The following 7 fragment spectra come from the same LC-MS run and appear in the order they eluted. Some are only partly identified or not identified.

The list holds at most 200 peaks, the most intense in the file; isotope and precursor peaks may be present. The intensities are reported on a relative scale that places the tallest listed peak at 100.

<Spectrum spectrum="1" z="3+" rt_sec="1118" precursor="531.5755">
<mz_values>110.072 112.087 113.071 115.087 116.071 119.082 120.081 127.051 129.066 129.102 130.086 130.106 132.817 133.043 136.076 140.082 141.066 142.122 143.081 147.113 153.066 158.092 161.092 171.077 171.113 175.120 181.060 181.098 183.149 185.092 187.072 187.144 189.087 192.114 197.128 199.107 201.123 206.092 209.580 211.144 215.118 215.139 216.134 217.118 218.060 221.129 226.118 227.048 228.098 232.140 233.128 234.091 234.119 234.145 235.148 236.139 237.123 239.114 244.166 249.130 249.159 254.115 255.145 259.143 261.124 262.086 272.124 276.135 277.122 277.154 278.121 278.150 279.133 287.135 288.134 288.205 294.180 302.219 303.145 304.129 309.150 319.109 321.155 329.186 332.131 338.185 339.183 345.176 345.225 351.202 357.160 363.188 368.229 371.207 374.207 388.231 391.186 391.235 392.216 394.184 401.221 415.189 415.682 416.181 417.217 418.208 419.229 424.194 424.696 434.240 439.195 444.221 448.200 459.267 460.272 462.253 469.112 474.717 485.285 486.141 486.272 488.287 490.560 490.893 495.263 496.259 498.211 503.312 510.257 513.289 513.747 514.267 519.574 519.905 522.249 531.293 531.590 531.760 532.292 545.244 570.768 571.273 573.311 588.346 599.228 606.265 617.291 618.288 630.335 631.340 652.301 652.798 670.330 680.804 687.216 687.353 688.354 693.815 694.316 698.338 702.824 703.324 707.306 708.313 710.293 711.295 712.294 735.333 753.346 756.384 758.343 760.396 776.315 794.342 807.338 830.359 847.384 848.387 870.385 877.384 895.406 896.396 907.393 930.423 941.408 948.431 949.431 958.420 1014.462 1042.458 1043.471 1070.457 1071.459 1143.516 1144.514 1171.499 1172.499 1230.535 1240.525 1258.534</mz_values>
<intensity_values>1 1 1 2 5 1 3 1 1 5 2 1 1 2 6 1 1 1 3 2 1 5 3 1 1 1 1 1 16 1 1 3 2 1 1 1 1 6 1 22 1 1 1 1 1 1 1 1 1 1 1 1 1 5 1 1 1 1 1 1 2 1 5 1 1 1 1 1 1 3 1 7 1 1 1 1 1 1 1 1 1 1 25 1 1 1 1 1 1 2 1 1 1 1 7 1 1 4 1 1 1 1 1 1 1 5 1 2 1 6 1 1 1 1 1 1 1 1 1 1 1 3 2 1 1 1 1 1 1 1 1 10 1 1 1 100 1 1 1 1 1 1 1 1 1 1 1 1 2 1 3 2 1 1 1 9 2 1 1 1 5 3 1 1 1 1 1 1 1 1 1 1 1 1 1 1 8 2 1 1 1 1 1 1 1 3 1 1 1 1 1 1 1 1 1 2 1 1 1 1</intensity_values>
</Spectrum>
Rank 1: STTYNRGDSTFESK
Assignment confidence: 0.98
Competing matches: n/a
Mods: none; Backbone bonds with an ion: 11 of 13; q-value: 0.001; Order taken from the database: G7-D8, S9-T10
Fragment annotation:
Y immonium	136.076
y(12)^2	702.824
y(2)	234.145
y(1)-18	129.102
y(11)^2	652.301
y(12)^2 isotope	703.324
a(2)	161.092
F immonium	120.081
y(1)	147.113
b(2)	189.087
y(1)-17	130.086
y(11)^2 isotope	652.798
y(10)^2	570.768
y(2)-18	216.134
b(2)-18	171.077
y(3)-18	345.176
y(4)	510.257
y(12)-18^2	693.815
y(6)	698.338
y(3)	363.188
b(3)-18	272.124
y(10)^2 isotope	571.273
b(8)-18	877.384
y(12)-18^2 isotope	694.316
R-17 immonium	112.087
y(8)	870.385
b(8)-18^2	439.195
y(13)^2	753.346
y(2) isotope	235.148
y(9)^2	513.747
b(11)	1230.535
y(1)-18 isotope	130.106
b(8)^2	448.200
y(2)-17	217.118

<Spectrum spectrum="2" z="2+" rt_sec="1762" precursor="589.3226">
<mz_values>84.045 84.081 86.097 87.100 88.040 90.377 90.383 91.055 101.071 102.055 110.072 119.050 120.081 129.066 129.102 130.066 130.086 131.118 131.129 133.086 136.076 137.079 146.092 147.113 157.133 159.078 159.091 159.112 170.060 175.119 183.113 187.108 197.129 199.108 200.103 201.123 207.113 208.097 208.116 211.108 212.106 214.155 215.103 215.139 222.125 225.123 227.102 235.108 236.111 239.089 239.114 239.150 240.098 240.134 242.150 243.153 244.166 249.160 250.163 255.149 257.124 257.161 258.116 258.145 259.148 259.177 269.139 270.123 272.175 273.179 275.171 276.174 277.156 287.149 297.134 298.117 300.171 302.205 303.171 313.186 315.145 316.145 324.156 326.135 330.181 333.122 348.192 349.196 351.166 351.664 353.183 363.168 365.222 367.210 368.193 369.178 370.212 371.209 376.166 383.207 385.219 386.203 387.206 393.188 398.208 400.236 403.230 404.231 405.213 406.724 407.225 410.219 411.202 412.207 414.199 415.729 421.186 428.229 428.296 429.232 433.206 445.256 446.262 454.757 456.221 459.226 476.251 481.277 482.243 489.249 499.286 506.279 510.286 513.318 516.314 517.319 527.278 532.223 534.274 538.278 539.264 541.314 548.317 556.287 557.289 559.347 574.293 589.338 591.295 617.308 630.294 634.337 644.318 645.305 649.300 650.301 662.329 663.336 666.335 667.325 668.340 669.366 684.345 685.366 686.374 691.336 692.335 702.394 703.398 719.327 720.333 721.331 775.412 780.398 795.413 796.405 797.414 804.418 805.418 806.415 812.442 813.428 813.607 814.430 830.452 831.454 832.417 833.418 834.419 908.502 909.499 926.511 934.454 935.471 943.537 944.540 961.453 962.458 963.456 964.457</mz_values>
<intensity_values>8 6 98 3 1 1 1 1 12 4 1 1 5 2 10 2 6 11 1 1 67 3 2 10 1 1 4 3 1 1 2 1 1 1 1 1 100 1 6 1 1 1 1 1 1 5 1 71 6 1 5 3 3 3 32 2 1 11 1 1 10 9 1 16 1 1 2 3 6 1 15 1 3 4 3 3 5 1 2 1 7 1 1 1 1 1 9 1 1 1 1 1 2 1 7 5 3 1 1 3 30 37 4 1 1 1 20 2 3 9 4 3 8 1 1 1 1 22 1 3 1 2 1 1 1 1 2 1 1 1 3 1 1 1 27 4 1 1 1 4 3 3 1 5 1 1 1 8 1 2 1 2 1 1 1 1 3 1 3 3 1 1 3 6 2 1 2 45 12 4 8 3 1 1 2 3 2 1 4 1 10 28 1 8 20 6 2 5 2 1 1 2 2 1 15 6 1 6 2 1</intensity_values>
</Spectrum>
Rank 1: AYLQWIQQK
Assignment confidence: 0.75
Competing matches: anything else (0.25)
Fragment annotation:
a(2)	207.113
L/I immonium	86.097
b(2)	235.108
Y immonium	136.076
y(5)	702.394
y(3)-17	386.203
int LQ	242.150
y(3)-18	385.219
y(6)-17	813.428
y(4)	516.314
int LQW	428.229
y(3)	403.230
y(6)	830.452
y(2)-17	258.145
y(2)	275.171
y(7)	943.537
Q immonium	101.071
y(5) isotope	703.398
int YL-28	249.160
y(1)-18	129.102
y(1)	147.113
int QQ	257.124
y(2)-18	257.161
b(3)	348.192
Q-17 immonium	84.045
y(6)-17 isotope	814.430
int QW	315.145
y(6) isotope	831.454
a(2) isotope	208.116
int WI-28	272.175
K-17 immonium	84.081
y(1)-17	130.086
y(7) isotope	944.540
y(5)-17	685.366
b(2) isotope	236.111
int QWIQ	556.287
int WI	300.171
y(4) isotope	517.319
int QW-28	287.149
W immonium	159.091
y(3)-17 isotope	387.206
int IQQ	370.212
int LQW isotope	429.232
L/I immonium isotope	87.100
b(5)	662.329
int YLQ	405.213
int YL	277.156
y(4)-17	499.286
Y immonium isotope	137.079
int LQWI	541.314
y(3) isotope	404.231
b(4)	476.251
y(7)-17	926.511
y(5)-17 isotope	686.374
a(5)	634.337
int LQ isotope	243.153
int LQ-28	214.155
int QW isotope	316.145
int QWIQ isotope	557.289
int YLQW	591.295
b(3) isotope	349.196
y(2)-17 isotope	259.148
b(3)-18	330.181
y(2) isotope	276.174
b(5) isotope	663.336
y(6)^2	415.729
b(5)-17	645.305
int YL-28 isotope	250.163
b(4)-17	459.226
b(6)	775.412
b(5)-18	644.318
int WI-28 isotope	273.179

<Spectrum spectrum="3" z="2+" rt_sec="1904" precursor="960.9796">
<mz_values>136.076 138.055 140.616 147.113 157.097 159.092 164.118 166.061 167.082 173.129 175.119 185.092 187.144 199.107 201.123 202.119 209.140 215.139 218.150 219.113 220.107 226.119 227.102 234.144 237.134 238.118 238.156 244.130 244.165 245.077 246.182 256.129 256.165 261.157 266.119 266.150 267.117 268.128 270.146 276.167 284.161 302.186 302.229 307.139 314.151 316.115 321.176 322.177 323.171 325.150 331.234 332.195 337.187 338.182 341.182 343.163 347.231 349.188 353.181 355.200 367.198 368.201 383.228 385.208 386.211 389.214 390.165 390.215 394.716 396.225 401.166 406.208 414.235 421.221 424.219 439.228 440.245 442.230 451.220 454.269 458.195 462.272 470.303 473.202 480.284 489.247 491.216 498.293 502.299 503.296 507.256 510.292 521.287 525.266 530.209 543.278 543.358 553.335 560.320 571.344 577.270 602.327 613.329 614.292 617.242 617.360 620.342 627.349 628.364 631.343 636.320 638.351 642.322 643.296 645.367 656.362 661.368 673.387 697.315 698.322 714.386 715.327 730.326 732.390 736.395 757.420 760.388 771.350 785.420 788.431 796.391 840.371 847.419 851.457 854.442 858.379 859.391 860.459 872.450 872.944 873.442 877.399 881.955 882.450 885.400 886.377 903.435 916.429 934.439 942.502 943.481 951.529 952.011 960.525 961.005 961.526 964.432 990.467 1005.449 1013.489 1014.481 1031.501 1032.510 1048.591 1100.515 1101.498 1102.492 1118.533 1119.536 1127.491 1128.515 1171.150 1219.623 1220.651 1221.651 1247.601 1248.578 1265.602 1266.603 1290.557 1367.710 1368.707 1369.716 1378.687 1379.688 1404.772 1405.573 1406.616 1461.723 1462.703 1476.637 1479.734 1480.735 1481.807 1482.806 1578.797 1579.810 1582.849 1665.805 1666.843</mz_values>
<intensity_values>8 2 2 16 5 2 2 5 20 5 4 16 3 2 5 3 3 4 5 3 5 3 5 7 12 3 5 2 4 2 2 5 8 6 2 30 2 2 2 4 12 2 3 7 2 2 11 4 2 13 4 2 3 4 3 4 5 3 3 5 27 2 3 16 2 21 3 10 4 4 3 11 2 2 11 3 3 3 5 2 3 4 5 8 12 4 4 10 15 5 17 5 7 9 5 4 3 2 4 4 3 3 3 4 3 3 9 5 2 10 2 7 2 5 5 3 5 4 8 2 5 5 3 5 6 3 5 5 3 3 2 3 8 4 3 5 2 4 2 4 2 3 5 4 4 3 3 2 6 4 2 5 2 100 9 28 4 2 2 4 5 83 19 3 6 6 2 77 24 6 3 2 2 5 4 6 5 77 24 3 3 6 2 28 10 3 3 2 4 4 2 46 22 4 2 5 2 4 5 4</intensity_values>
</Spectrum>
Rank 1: SAPSVTLFSPSSEELGANK
Assignment confidence: 0.75
Competing matches: anything else (0.25)
Fragment annotation:
y(10)	1031.501
y(11)	1118.533
y(12)	1265.602
y(14)	1479.734
int PSV-18	266.150
y(13)	1378.687
y(11) isotope	1119.536
y(12) isotope	1266.603
y(14) isotope	1480.735
y(4)	389.214
int PS-18	167.082
y(10) isotope	1032.510
y(10)-18^2	507.256
int PSVT	385.208
y(1)	147.113
int PS	185.092
y(5)	502.299
b(4)-18	325.150
int PSV	284.161
b(5)-18	424.219
y(6)	631.343
int PSVTL	498.293
y(4) isotope	390.215
y(13) isotope	1379.688
b(6)-18	525.266
y(8)	847.419
b(7)-18	638.351
y(2)	261.157
y(11)-18	1100.515
y(9)	934.439
y(11)-17	1101.498
y(12)-18	1247.601
int PSSEEL	643.296
int PS-28	157.097
int PSSEE	530.209
y(15)	1578.797
y(17)^2	881.955
b(3)	256.129
int APSV	355.200
y(10)-17	1014.481
y(7)	760.388
y(12)-17	1248.578
int VT	201.123
int VT-28	173.129
int TL	215.139
b(6)	543.278
b(4)	343.163
y(10)-18	1013.489
y(14)-17	1462.703
y(17)-18^2	872.944
y(17)^2 isotope	882.450
y(14)-18	1461.723
b(8)-18	785.420
b(3)-18	238.118
int PSSE	401.166
b(7)	656.362
b(5)	442.230
y(6)-18	613.329
int TL-28	187.144
y(15) isotope	1579.810
y(3)	332.195
y(2)-17	244.130
a(5)	414.235
int PSVT isotope	386.211
y(9)-18	916.429
y(17)-18^2 isotope	873.442
y(11)-17 isotope	1102.492
b(9)-18	872.450
a(7)	628.364

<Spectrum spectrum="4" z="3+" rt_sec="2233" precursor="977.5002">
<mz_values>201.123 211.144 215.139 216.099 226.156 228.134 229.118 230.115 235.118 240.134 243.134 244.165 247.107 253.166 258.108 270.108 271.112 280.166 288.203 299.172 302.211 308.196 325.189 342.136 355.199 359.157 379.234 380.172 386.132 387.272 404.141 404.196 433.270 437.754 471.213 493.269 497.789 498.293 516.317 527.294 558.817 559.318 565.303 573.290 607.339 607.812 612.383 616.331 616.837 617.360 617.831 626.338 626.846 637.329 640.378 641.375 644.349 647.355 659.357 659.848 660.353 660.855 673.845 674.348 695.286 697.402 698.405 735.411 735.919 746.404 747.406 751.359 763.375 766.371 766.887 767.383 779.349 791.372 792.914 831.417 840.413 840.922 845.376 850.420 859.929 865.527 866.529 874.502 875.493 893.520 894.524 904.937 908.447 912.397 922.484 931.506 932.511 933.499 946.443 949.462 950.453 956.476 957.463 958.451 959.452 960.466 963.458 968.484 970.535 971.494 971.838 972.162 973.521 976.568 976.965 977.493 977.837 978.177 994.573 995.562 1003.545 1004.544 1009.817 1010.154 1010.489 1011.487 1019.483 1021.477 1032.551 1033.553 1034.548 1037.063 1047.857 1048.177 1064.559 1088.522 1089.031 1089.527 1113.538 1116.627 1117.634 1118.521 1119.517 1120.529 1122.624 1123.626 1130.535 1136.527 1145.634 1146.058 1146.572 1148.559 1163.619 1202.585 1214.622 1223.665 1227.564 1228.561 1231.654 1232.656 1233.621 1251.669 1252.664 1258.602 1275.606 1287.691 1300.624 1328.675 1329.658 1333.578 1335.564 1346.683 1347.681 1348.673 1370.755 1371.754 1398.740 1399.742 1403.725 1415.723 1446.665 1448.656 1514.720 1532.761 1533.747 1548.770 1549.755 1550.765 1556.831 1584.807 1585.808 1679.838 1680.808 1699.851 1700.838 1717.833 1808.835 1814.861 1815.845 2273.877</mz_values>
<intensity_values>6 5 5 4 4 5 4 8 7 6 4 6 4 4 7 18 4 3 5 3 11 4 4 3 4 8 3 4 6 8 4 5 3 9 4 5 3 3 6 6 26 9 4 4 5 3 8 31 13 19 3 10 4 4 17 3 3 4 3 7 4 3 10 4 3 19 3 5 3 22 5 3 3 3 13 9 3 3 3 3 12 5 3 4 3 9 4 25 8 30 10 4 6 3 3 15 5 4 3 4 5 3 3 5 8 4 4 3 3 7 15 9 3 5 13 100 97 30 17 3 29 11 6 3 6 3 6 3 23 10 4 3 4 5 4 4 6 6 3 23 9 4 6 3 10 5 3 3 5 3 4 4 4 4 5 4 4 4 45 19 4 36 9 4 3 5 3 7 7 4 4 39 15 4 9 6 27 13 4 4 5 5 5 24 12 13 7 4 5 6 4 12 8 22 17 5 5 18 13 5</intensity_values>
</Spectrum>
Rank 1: LREQIGPVTQEFWDN[+0.9840]LEKETEVLR
Assignment confidence: 0.99
Competing matches: n/a
Mods: deamidation on N15; Backbone bonds with an ion: 18 of 23; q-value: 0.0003; Order taken from the database: L1-Q4, P7-V8, L23-R24
Fragment annotation:
y(10)	1231.654
y(11)	1346.683
b(11)	1251.669
y(10)^2	616.331
b(8)	893.520
y(8)	1003.545
b(12)	1398.740
y(9)^2	558.817
y(7)	874.502
y(12)	1532.761
y(9)	1116.627
b(14)	1699.851
y(6)	746.404
y(10) isotope	1232.656
y(5)	617.360
b(6)	697.402
b(15)	1814.861
b(9)	994.573
b(5)	640.378
y(11) isotope	1347.681
p-17^3	971.838
b(12) isotope	1399.742
y(10)^2 isotope	616.837
y(12)^2	766.887
y(13)^2	840.413
y(13)	1679.838
y(8) isotope	1004.544
y(11)^2	673.845
b(10)	1122.624
b(8) isotope	894.524
b(11)^2	626.338
y(9) isotope	1117.634
b(11) isotope	1252.664
a(8)	865.527
y(12)^2 isotope	767.383
y(9)^2 isotope	559.318
y(7)^2	437.754
y(3)	387.272
a(5)	612.383
int TQE	359.157
int TQ	230.115
y(11)-17	1329.658
y(11)-18	1328.675
p-18^3	971.494
int EQ	258.108
b(13)	1584.807
int VT	201.123
y(16)^2	1019.483
y(4)	516.317
b(4)	527.294
a(13)	1556.831
y(13)^2 isotope	840.922
y(2)	288.203
b(10) isotope	1123.626
y(10)-17	1214.622
y(6) isotope	747.406
int LE-28	215.139
y(8)-18^2	493.269
y(11) 2nd isotope	1348.673
y(11)^2 isotope	674.348
y(14)^2	904.937
b(14)^2	850.420
b(19)-18^2	1148.559
b(13) isotope	1585.808
int LE	243.134
b(2)-17	253.166
int GPVT	355.199
int N[+0.9840]L	229.118
a(8) isotope	866.529
y(13)-18^2	831.417
b(9)^2 isotope	498.293
b(6) isotope	698.405
b(11)-17^2	617.831
y(19)^2	1146.058
int QIG	299.172
b(9)^2	497.789
b(13)^2	792.914
y(10)-17^2	607.812

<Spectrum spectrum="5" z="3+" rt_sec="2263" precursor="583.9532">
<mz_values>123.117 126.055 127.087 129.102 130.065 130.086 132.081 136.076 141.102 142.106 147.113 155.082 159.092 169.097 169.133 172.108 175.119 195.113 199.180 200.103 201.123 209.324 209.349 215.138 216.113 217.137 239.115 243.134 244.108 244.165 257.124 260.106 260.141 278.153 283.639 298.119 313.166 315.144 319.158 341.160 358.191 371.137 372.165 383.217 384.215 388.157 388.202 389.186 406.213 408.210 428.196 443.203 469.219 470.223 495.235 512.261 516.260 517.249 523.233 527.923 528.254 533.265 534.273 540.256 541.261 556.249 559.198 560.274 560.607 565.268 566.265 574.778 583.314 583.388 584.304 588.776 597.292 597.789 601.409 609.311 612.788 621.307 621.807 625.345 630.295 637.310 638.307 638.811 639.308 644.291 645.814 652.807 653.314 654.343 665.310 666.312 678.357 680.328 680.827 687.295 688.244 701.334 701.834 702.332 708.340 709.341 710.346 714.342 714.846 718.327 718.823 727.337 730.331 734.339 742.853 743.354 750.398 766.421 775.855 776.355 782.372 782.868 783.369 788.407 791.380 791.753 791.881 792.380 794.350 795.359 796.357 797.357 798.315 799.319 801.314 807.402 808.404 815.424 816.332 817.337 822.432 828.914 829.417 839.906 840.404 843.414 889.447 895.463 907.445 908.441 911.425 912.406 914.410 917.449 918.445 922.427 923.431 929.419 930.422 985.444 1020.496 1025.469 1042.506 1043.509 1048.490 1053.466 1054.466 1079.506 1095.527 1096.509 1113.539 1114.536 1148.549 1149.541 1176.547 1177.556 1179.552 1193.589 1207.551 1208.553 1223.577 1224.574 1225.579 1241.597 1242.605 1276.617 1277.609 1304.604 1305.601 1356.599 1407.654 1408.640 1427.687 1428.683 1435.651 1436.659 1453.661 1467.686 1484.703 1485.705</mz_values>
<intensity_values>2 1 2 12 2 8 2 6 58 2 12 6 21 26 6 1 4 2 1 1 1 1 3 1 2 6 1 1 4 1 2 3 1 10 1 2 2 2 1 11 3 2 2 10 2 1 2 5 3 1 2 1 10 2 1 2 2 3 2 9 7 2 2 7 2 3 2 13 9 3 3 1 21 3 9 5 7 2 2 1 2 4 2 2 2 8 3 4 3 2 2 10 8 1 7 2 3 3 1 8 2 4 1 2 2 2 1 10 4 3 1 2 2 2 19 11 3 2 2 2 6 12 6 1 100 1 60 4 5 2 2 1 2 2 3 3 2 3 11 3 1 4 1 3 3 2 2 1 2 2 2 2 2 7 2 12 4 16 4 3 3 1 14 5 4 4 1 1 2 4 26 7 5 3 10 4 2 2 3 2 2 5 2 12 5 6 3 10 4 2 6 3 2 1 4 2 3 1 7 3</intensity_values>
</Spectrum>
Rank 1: APPGWQALLEMQQMK, carrying a sodium ion in place of a proton (+21.982 Da) at an undetermined site
Assignment confidence: 0.90
Competing matches: n/a
Fragment annotation:
y(13)^2	791.380
y(13)^2 isotope	791.881
a(2)	141.102
b(2)	169.097
y(9)	1113.539
W immonium	159.092
y(12)^2	742.853
y(7)	929.419
y(8)	1042.506
y(14)^3	560.274
y(10)	1241.597
y(1)-18	129.102
y(1)	147.113
y(13)-17^2	782.868
y(6)	816.332
int PGW	341.160
y(12)^2 isotope	743.354
y(2)	278.153
y(11)^2	714.342
int PGWQ	469.219
y(13)^3	527.923
y(14)^3 isotope	560.607
b(6)	637.310
y(1)-17	130.086
y(9) isotope	1114.536
y(13)^3 isotope	528.254
y(12)	1484.703
y(5)	665.310
int PGWQA	540.256
int PG	155.082
y(13)-17^2 isotope	783.369
y(13)-18^2	782.372
y(8) isotope	1043.509
y(10) isotope	1242.605
y(3)-17	389.186
y(10)-17	1224.574
y(11)^2 isotope	714.846
y(7) isotope	930.422
y(9)-17	1096.509
y(13)^2 2nd isotope	792.380
int GW	244.108
y(10)^2	621.307
y(14)^2	839.906
y(12) isotope	1485.705
y(6) isotope	817.337
y(4)-17	517.249
int MQ	260.106
y(3)	406.213
y(14)^2 isotope	840.404
b(6) isotope	638.307
int WQ	315.144
y(10)-17^2	612.788
y(10)-18	1223.577
y(3)-18	388.202
y(11)	1427.687
int PG-28	127.087
y(12)-17^2	734.339
y(4)	534.273
a(2) isotope	142.106
int GWQ	372.165
b(7)	708.340
int PGWQ isotope	470.223
y(4)-18	516.260
int PGWQA isotope	541.261
y(5) isotope	666.312
y(9)-18	1095.527
int PP	195.113
int GW-28	216.113
int QQ	257.124
y(10)-17 isotope	1225.579
y(10)^2 isotope	621.807
int GWQA	443.203
y(12)-17	1467.686
int QA-28	172.108
a(6)	609.311
y(2)-18	260.141
y(11) isotope	1428.683
y(8)-17	1025.469
int QA	200.103

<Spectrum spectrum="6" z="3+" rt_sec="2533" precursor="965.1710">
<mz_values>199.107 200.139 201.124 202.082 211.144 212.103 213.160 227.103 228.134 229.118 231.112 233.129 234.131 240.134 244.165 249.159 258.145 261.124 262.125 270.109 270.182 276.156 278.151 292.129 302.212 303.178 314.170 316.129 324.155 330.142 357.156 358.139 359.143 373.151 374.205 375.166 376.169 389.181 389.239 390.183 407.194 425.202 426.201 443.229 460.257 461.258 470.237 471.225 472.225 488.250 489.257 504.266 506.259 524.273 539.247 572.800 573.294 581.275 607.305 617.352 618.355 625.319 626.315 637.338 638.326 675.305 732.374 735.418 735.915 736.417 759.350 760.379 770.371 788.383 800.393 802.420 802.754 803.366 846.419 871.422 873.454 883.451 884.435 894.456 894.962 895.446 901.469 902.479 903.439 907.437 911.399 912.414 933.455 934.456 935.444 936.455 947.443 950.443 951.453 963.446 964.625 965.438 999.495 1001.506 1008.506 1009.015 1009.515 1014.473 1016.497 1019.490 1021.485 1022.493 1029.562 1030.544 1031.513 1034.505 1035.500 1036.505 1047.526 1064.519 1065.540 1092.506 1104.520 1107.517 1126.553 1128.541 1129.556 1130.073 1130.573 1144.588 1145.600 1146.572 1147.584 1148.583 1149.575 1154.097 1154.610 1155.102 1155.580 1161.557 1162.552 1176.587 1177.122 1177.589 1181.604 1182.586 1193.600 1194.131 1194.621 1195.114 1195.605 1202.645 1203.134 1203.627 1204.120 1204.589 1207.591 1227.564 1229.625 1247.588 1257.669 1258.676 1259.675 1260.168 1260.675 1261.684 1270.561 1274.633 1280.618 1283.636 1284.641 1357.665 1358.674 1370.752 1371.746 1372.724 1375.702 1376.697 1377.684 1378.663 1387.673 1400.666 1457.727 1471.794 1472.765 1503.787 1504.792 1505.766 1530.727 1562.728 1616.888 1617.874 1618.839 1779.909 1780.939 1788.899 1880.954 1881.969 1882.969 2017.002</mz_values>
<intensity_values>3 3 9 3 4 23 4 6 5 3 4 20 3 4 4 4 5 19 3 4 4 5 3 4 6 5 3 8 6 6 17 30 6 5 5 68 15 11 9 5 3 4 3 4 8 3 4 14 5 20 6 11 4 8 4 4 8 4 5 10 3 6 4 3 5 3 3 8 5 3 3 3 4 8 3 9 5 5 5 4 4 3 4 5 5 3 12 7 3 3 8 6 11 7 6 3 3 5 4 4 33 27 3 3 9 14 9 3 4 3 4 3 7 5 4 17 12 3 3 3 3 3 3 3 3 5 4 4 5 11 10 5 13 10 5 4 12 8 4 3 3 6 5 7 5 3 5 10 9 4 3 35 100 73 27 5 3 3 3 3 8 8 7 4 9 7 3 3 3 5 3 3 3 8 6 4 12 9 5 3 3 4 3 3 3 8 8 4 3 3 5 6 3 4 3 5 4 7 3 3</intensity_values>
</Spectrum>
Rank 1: NPYLPPETVTYLKDILTSNDIDIEK isolated at M+2
Assignment confidence: 0.99
Competing matches: n/a
Mods: none; Backbone bonds with an ion: 17 of 24; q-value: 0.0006; Order taken from the database: N1-P2, P6-Y11, E24-K25
Fragment annotation:
b(3)	375.166
b(3)-17	358.139
b(2)	212.103
b(4)	488.250
b(3)-18	357.156
y(9)	1034.505
b(3) isotope	376.169
b(4)-17	471.225
y(10)	1147.584
y(12)	1375.702
y(9) isotope	1035.500
y(8)	933.455
y(4)	504.266
y(5)	617.352
y(10) isotope	1148.583
y(21)-17^2	1194.131
y(12) isotope	1376.697
y(3)	389.239
y(11)	1260.675
y(13) isotope	1504.792
int PPETV	524.273
y(13)	1503.787
a(4)	460.257
y(8) isotope	934.456
y(11) isotope	1261.684
b(4) isotope	489.257
b(3)-17 isotope	359.143
int PPETVT	625.319
int PPE	324.155
b(4)-17 isotope	472.225
y(2)-18	258.145
int PYL	374.205
y(14)	1616.888
y(2)	276.156
y(7)	846.419
y(9)-18	1016.497
y(20)^2	1154.097
int PPET	425.202
b(4)-18	470.237
y(9) 2nd isotope	1036.505
y(6)	732.374
y(5) isotope	618.355
a(4) isotope	461.258

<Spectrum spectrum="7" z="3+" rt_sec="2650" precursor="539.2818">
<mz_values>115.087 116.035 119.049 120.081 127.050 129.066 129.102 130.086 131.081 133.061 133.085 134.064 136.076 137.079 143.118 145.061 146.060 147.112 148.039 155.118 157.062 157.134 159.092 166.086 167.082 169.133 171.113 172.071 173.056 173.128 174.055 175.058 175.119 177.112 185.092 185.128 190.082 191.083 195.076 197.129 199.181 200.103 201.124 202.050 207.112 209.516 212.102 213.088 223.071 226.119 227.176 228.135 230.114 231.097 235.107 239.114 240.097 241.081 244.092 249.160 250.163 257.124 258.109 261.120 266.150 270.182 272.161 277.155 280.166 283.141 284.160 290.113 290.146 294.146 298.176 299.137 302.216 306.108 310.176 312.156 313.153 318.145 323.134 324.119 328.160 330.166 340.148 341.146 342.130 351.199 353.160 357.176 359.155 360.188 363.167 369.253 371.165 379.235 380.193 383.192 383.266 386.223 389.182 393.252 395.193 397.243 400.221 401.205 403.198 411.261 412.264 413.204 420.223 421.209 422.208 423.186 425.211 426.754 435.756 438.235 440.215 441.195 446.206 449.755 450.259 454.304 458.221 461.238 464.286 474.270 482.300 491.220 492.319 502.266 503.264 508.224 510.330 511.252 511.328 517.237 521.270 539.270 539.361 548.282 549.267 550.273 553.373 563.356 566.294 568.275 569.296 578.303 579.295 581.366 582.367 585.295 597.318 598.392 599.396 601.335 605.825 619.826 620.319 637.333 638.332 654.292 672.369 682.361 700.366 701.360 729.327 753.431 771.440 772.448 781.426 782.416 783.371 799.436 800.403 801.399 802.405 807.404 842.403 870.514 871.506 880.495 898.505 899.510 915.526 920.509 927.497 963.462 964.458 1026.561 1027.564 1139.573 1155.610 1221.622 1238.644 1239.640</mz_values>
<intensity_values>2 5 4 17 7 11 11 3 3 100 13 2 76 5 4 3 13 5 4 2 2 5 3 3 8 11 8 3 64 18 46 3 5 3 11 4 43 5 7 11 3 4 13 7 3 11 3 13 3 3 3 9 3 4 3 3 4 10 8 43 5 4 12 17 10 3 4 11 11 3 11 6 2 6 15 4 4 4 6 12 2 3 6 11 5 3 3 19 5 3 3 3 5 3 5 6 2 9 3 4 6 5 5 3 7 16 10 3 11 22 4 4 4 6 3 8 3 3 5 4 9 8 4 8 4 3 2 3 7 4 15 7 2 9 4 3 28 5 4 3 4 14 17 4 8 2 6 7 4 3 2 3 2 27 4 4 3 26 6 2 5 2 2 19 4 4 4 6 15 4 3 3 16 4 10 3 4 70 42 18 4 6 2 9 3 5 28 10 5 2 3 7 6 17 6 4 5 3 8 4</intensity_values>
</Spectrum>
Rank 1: VPSILAW[+31.9898]VQETVAGN
Assignment confidence: 0.90
Competing matches: n/a
Mods: dioxidation on W7; Backbone bonds with an ion: 13 of 14; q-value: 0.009; Order taken from the database: V1-P2
Fragment annotation:
y(1)	133.061
b(7)	799.436
y(2)-17	173.056
y(2)	190.082
b(5)	510.330
b(8)	898.505
b(6)	581.366
int PSIL	411.261
int QET-18	341.146
b(9)	1026.561
y(3)	261.120
b(4)	397.243
a(7)	771.440
int PSILAW[+31.9898]	700.366
int PSI	298.176
int PSILA	482.300
int ETV-18	312.156
int PSI-18	280.166
b(2)	197.129
a(2)	169.133
b(3)	284.160
int LAW[+31.9898]	403.198
b(7)-18	781.426
b(8) isotope	899.510
b(3)-18	266.150
int LAW[+31.9898]V	502.266
int VAG	228.135
a(8)	870.514
b(4)-18	379.235
y(3)-17	244.092
b(11)-18	1238.644
b(6)-18	563.356
a(4)	369.253
b(9) isotope	1027.564
a(6)	553.373
int AW[+31.9898]V	389.182
b(8)-18	880.495
y(1)-17	116.035
int QET	359.155
b(10)	1155.610
b(5) isotope	511.328
int LAW[+31.9898]V isotope	503.264
b(6) isotope	582.367
b(11)-18 isotope	1239.640
int TVA	272.161
int PSIL isotope	412.264
a(7) isotope	772.448
int W[+31.9898]VQ	446.206
int ETV	330.166
W immonium	159.092
y(2)-18	172.071
int VQE	357.176
y(5)	461.238
y(4)	360.188
int ETVA	401.205
int AW[+31.9898]VQ	517.237
b(5)-18	492.319
y(1) isotope	134.064

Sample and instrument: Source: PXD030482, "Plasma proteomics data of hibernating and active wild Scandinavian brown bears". Biological source: Ursus arctos arctos. Plasma proteomics of wild subadult Scandinavian brown bears sampled during hibernation (winter) and in the active state (summer). Paired winter and summer samples from the same bears allow identification of proteins linked to hibernation physiology. Conditions of this sample: material: blood plasma (EDTA); extract: 50K MWCO filter permeate. The sample was digested using trypsin. MS2 spectra: HCD, acquired on Q Exactive HF.